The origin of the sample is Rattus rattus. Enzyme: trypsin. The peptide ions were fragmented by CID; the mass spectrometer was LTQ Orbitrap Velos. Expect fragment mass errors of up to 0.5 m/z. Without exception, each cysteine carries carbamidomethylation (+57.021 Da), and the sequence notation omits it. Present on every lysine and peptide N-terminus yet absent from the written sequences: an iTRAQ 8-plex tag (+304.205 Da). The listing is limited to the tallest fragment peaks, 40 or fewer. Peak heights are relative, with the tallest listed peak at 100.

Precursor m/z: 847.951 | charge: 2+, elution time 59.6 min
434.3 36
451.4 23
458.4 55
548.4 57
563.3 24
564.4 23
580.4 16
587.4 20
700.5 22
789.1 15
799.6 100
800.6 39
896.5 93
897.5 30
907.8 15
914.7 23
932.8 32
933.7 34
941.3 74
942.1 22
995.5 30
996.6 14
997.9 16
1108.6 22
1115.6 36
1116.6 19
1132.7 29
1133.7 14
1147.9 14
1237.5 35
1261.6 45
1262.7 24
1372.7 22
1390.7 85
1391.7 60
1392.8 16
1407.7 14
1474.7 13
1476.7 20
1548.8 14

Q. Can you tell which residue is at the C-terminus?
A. Arginine, i.e. R.

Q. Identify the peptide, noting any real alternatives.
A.
- EEW[+31.9898]DVIEGLIR [90%]

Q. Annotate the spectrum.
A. 799.6 [y7] | 896.5 [b4] | 458.4 [y4] | 1261.6 [y10] | 800.6 [y7 M+1] | 434.3 [b1] | 1115.6 [y9-NH3] | 1237.5 [b7] | 897.5 [b4 M+1] | 995.5 [b5] | 1132.7 [y9] | 1262.7 [y10 M+1] | 563.3 [b2] | 914.7 [y8] | 1108.6 [b6] | 700.5 [y6] | 587.4 [y5] | 1116.6 [y9-NH3 M+1] | 996.6 [b5 M+1] | 1133.7 [y9 M+1] | 1407.7 [b9]

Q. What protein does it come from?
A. 2,4-dienoyl-CoA reductase [(3E)-enoyl-CoA-producing], mitochondrial (Decr1, Q64591, Rattus norvegicus), residues 320 to 330.

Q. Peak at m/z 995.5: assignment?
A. The ion b5 accounts for m/z 995.5: the first 5 residues (EEWDV), charge 1+.

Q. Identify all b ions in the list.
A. b1, b2, b4, b5, b6, b7 and b9.